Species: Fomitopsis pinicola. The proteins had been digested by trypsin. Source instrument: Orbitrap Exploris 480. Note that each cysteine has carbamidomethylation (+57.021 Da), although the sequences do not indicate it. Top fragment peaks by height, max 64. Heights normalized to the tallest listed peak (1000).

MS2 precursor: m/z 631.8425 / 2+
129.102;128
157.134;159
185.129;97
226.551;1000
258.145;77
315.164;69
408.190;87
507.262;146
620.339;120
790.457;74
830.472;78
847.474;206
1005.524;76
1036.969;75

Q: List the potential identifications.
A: SGLGTGAVIVM(+15.99)NK (confidence 99%)

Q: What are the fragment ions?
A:
mz,ion
129.102,y1-H2O+
258.145,b3+
315.164,b4+
408.190,y3+
507.262,y4+
620.339,y5+
790.457,y7+
847.474,y8+
1005.524,y10+

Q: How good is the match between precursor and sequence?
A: Calculated m/z: 631.8423; error: +0.3 ppm.

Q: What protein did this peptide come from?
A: NADH dehydrogenase [ubiquinone] flavoprotein 1, mitochondrial (DAEQUDRAFT_745168, A0A165QIE5, Daedalea quercina), residues 349 to 361 (shared; other genes: 1).

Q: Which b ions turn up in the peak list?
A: b3 and b4.